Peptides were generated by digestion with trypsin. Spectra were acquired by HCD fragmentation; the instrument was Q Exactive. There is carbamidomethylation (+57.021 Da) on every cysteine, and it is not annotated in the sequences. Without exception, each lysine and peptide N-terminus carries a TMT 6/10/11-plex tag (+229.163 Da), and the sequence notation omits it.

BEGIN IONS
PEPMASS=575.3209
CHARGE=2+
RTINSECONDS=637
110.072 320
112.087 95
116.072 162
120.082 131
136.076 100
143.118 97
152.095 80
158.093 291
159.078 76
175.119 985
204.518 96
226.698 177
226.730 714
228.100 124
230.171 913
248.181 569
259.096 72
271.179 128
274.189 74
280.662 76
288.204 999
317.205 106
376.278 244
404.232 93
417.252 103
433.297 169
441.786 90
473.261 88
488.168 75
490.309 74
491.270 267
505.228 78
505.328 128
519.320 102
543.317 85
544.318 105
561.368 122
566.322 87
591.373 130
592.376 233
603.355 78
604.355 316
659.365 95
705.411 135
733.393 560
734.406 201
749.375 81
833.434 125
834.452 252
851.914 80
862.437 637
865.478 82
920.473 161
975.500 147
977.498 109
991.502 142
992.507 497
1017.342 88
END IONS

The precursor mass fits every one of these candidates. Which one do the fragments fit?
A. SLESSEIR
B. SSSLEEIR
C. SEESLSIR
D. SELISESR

Answer: B

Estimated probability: 0.90
Annotated peaks: 175.12 [y1]; 288.20 [y2]; 417.25 [y3]; 659.37 [y5]; 833.43 [y7]; 317.21 [b1]; 404.23 [b2]; 491.27 [b3]; 604.36 [b4]; 733.39 [b5]; 862.44 [b6]; 975.50 [b7]; 158.09 [y1-17]; 271.18 [y2-17]; 473.26 [b3-18]; 834.45 [a6]; 566.32 [prec-18(2+)]; 259.10 [internal EE]; 112.09 [immonium R-17]; 230.17 [tag ion]; 734.41 [b5 iso1]